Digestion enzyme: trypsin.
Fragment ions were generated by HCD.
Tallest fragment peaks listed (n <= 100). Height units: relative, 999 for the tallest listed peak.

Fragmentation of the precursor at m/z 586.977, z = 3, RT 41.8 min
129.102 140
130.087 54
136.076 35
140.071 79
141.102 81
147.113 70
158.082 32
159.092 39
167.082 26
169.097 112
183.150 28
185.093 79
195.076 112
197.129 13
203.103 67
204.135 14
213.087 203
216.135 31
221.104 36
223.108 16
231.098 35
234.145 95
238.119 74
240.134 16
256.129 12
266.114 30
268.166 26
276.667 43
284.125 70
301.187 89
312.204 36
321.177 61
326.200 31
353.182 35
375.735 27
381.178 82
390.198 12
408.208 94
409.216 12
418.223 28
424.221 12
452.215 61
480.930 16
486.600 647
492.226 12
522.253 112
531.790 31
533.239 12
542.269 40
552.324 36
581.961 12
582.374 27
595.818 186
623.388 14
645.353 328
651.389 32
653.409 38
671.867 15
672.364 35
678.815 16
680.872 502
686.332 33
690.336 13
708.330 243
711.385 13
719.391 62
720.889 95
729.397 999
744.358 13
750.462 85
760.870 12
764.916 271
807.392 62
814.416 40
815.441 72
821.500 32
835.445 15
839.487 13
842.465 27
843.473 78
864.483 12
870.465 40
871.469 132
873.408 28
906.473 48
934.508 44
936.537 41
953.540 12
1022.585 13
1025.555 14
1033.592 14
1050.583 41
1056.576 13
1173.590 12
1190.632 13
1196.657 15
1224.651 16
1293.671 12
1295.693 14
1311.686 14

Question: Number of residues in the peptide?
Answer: 16 residues long.

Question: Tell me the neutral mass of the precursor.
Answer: It comes to 1757.909 Da, via (m/z − 1.00728) × 3.

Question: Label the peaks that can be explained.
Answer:
729.397  y13++
486.600  y13+++
680.872  y12++
645.353  y11++
764.916  y14++
708.330  y6+
213.087  b2-H2O+
595.818  y10++
129.102  y1-H2O+
169.097  internal-AP
522.253  y5+
234.145  y2+
720.889  y13-NH3++
408.208  y4+
381.178  b4-H2O+
141.102  internal-AP-CO
815.441  y15++
284.125  b3-H2O+
147.113  y1+
203.103  a2+
452.215  b5-H2O+
321.177  y3+
130.087  y1-NH3+
906.473  y8+
934.508  b9-H2O+
159.092  immonium W
552.324  internal-PAVQR
231.098  b2+
672.364  y12-NH3++
216.135  y2-H2O+
531.790  y9++
418.223  b8-H2O++
268.166  internal-PAV
240.134  internal-APA
835.445  b8-H2O+
671.867  y12-H2O++
1190.632  y10+
390.198  y4-H2O+

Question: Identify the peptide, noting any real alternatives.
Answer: ETAPAVQRVVWNSSSK (prob. 0.99)